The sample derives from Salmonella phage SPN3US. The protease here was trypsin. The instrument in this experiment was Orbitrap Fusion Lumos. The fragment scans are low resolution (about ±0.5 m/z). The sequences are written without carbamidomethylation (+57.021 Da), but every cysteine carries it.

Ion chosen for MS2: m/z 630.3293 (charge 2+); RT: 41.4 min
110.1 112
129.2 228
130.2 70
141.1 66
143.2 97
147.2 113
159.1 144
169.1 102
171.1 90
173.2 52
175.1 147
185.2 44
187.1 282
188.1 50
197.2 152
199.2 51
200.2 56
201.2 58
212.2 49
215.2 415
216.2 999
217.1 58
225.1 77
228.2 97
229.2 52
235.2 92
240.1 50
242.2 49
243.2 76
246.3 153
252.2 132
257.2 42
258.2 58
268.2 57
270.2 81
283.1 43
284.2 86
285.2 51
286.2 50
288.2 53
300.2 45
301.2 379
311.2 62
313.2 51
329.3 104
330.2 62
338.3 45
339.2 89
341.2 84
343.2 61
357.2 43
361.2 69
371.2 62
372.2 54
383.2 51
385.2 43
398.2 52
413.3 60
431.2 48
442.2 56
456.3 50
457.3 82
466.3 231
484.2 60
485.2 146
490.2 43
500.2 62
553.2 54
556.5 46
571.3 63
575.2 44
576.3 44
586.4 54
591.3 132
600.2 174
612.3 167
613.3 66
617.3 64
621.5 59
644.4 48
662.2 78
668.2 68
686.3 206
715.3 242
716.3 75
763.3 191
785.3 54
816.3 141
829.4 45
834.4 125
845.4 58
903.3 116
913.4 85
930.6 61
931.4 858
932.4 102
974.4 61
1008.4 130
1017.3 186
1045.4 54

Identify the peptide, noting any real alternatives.
1. TGGLPATATEDVK 99%

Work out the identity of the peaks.
129.2  y(1)-H2O
141.1  b(2)-H2O
147.2  y(1)
159.1  b(2)
216.2  b(3)
228.2  y(2)-H2O
246.3  y(2)
301.2  a(4)
311.2  b(4)-H2O
329.3  b(4)
343.2  y(3)-H2O
361.2  y(3)
398.2  a(5)
466.3  y(9)²⁺
490.2  y(4)
591.3  y(5)
644.4  y(6)-H2O
763.3  y(7)
834.4  y(8)
931.4  y(9)
932.4  y(9)+i

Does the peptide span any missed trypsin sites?
Missed sites: 0.

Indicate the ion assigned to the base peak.
The peak at m/z 216.2 is assigned to b(3), which represents the first 3 residues (TGG), charge 1+.

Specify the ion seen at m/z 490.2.
The peak at m/z 490.2 is assigned to y(4), which represents the last 4 residues (EDVK), charge 1+.

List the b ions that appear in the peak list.
b2, b3 and b4.